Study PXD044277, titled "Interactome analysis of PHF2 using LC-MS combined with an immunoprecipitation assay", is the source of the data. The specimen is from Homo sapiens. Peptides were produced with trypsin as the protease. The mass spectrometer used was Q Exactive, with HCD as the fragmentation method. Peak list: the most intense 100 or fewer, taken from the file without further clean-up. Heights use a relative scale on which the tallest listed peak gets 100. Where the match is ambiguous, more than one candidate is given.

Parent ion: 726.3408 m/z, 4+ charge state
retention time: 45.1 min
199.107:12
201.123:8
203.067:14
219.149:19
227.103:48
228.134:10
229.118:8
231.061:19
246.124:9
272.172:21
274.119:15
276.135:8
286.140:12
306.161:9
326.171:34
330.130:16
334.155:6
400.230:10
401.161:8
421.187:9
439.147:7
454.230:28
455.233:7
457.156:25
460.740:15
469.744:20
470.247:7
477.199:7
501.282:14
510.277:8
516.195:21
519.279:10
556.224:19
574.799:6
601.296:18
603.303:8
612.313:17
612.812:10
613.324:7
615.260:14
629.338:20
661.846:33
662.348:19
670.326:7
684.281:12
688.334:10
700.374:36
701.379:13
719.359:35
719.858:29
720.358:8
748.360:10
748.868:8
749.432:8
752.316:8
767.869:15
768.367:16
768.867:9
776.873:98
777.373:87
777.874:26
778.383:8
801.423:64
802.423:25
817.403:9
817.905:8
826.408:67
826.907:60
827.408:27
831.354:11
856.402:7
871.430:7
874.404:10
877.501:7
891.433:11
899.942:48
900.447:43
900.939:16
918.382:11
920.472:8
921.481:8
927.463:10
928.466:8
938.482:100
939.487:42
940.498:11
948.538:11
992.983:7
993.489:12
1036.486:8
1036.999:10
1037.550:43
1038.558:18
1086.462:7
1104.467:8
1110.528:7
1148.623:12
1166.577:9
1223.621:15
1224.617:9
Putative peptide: DDPEVQFSWFVDDVE[+57.0215]VHTAQTQPR
Match confidence: 0.75
Competing matches: none
Observed mass: 2901.334 Da
Assignments:
199.107 PE-CO internal
201.123 EV-CO internal
203.067 a2
227.103 PE internal
228.134 VQ internal
229.118 EV internal
231.061 b2
246.124 SW-CO internal
272.172 y2
274.119 SW internal
276.135 QF internal
286.140 VE[+57.0215] internal
306.161 WF-CO internal
326.171 PEV internal
330.130 VDD internal
334.155 WF internal
400.230 y3
421.187 FSW internal
439.147 b4-H2O
454.230 PEVQ internal
455.233 PEVQ internal isotope
457.156 b4
460.740 y8-H2O 2+
469.744 y8 2+
470.247 y8 2+ isotope
477.199 FVDD internal
501.282 y4
510.277 y9-H2O 2+
516.195 DDVE[+57.0215] internal
519.279 y9 2+
556.224 b5
601.296 PEVQF internal
603.303 y10-H2O 2+
612.313 y10 2+
612.812 y10 2+ isotope
629.338 y5
661.846 y11 2+
662.348 y11 2+ isotope
684.281 b6
688.334 PEVQFS internal
700.374 y6
701.379 y6 isotope
719.359 y12 2+
719.858 y12 2+ isotope
720.358 y12 2+ 2nd isotope
767.869 y13-H2O 2+
768.367 y13-NH3 2+
768.867 y13-NH3 2+ isotope
776.873 y13 2+
777.373 y13 2+ isotope
777.874 y13 2+ 2nd isotope
778.383 y13 2+ 3rd isotope
801.423 y7
802.423 y7 isotope
817.403 y14-H2O 2+
817.905 y14-H2O 2+ isotope
826.408 y14 2+
826.907 y14 2+ isotope
827.408 y14 2+ 2nd isotope
831.354 b7
891.433 y22 3+
899.942 y15 2+
900.447 y15 2+ isotope
918.382 b8
920.472 y8-H2O
921.481 y8-H2O isotope
938.482 y8
939.487 y8 isotope
940.498 y8 2nd isotope
992.983 y16 2+
993.489 y16 2+ isotope
1036.486 y17 2+
1037.550 y9
1038.558 y9 isotope
1086.462 b9-H2O
1104.467 b9
1223.621 y10
1224.617 y10 isotope